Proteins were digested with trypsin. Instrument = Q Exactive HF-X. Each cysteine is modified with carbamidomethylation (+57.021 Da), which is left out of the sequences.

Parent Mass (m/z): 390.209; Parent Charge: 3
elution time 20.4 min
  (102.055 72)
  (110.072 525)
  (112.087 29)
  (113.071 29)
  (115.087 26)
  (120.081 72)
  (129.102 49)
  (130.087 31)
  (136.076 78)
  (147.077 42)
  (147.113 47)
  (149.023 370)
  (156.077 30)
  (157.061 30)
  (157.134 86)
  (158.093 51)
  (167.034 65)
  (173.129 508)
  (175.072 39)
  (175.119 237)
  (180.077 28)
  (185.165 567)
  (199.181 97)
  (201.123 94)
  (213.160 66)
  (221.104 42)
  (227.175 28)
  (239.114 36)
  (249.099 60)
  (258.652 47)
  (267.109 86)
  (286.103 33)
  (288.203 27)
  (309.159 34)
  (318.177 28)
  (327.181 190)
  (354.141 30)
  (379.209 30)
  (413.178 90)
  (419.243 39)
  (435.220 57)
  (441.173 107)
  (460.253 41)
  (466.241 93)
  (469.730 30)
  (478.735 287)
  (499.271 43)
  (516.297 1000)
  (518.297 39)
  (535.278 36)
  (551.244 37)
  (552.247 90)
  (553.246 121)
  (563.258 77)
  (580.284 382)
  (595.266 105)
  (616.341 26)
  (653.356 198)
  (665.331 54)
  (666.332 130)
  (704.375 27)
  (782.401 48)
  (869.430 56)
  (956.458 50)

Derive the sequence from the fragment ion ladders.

The precursor ion (m/z 390.209, charge 3+) has a neutral mass of 1167.605 Da.

Series: y; read from: C-terminus; start: water plus a proton (19.018):
y1 175.119: +156.101 = R
y2 288.203: +113.084 = L/I
y3 419.243: +131.040 = M
y4 516.297: +97.054 = P
y5 653.356: +137.059 = H
y6 782.401: +129.045 = E
y7 869.430: +87.029 = S
y8 956.458: +87.028 = S
Subtracting the last y ion from MH+: 212.15 = a mass that would fit L/I + V

Together the steps give {212.15}SSEHPMLR, with each open stretch written as its mass. Each L may be isoleucine.

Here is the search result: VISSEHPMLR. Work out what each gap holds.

VI weighs 212.152, for the gap of 212.15.
Whole peptide: calculated 1167.607 Da, measured 1167.605.

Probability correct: 99%
Peak assignments:
- 175.119: y1
- 288.203: y2
- 419.243: y3
- 516.297: y4
- 258.652: y4²⁺
- 653.356: y5
- 327.181: y5²⁺
- 782.401: y6
- 869.430: y7
- 435.220: y7²⁺
- 956.458: y8
- 478.735: y8²⁺
- 535.278: y9²⁺
- 213.160: b2
- 158.093: y1-NH3
- 499.271: y4-NH3
- 469.730: y8-H2O²⁺
- 185.165: a2
- 147.077: internal SS-CO
- 157.061: internal SS-H2O
- 173.129: internal IS-CO
- 175.072: internal SS
- 201.123: internal IS
- 239.114: internal EH-CO
- 249.099: internal EH-H2O
- 267.109: internal EH
- 354.141: internal SEH
- 441.173: internal SSEH
- 102.055: Imm-E
- 110.072: Imm-H
- 112.087: Imm-R-NH3